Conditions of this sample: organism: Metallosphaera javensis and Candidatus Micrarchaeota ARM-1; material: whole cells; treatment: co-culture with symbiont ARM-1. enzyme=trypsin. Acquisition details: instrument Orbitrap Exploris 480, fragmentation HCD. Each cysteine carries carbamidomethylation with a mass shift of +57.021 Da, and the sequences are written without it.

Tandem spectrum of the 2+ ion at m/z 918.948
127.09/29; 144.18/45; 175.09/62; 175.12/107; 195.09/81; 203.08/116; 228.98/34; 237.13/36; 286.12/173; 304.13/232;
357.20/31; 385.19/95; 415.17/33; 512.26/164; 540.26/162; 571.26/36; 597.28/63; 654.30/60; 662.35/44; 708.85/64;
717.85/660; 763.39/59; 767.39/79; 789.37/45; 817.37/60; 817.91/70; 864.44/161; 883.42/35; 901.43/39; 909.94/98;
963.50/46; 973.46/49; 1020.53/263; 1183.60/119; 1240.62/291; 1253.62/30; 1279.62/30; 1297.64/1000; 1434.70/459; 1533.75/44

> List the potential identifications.
1. AMTVHGGYGVTTSTGLER (99%)

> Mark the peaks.
* 175.12 = y1
* 662.35 = y6
* 763.39 = y7
* 864.44 = y8
* 963.50 = y9
* 1020.53 = y10
* 1183.60 = y11
* 1240.62 = y12
* 1297.64 = y13
* 1434.70 = y14
* 717.85 = y14 2+
* 767.39 = y15 2+
* 817.91 = y16 2+
* 883.42 = y17 2+
* 203.08 = b2
* 304.13 = b3
* 540.26 = b5
* 597.28 = b6
* 654.30 = b7
* 817.37 = b8
* 973.46 = b10
* 1279.62 = y13-H2O
* 708.85 = y14-H2O 2+
* 286.12 = b3-H2O
* 385.19 = b4-H2O
* 175.09 = a2
* 512.26 = a5
* 789.37 = a8
* 909.94 = precursor-H2O 2+
* 195.09 = internal-HG
* 237.13 = internal-VH
* 415.17 = internal-HGGY

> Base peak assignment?
m/z 1297.64: y13, the last 13 residues (GGYGVTTSTGLER), charge 1+.